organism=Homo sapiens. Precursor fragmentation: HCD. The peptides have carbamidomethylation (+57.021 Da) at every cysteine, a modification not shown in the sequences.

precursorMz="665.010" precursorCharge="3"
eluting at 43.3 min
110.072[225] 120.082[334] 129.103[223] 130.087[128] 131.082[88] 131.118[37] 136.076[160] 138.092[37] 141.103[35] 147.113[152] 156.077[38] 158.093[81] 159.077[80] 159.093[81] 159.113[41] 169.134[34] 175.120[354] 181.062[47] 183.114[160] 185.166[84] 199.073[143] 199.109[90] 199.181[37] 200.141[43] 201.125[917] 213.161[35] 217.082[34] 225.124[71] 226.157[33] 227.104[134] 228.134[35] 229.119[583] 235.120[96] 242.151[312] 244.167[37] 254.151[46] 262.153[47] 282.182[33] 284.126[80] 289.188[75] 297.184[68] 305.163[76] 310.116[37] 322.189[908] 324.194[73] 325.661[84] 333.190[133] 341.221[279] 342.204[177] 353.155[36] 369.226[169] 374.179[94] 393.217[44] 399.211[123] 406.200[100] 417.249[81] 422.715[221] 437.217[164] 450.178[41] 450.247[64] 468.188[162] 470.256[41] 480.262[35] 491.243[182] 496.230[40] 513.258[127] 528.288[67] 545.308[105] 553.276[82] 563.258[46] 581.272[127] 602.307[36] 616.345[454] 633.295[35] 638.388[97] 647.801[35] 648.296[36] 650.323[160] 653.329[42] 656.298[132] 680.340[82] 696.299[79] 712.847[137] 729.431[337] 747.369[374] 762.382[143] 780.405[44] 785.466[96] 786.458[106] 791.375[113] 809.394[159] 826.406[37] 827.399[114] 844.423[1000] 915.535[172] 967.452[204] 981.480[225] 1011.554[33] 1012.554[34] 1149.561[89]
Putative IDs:
1. DLLQVLSAGDHPPHNHSR: very high, 99%
Mods: none; Chemical formula: C85H133N29O27; Monoisotopic mass: 1991.9926 Da; Share of listed intensity explained: 47%; Backbone bonds with an ion: 13 of 17; Organism: Homo sapiens; Measured neutral mass: 1992.008 Da; Stretches of unproven order: D1-L2, S7-D10
Fragment ions: 110.07 = H immonium, 131.08 = internal SA-CO, 158.09 = y1-NH3, 159.08 = internal SA, 175.12 = y1, 185.17 = internal VL-CO, 200.14 = internal QV-CO, 201.13 = a2, 213.16 = internal VL, 228.13 = internal QV, 229.12 = b2, 235.12 = internal HP, 242.15 = internal LQ, 262.15 = y2, 310.12 = internal GDH, 324.19 = b3-H2O, 325.66 = y5²⁺, 341.22 = internal LQV, 342.20 = b3, 399.21 = y3, 422.72 = y7²⁺, 491.24 = y8²⁺, 496.23 = y4-NH3, 513.26 = y4, 633.30 = y5-NH3, 656.30 = y12²⁺, 712.85 = y13²⁺, 747.37 = y6, 762.38 = y14²⁺, 826.41 = y15²⁺, 827.40 = y7-NH3, 844.42 = y7, 981.48 = y8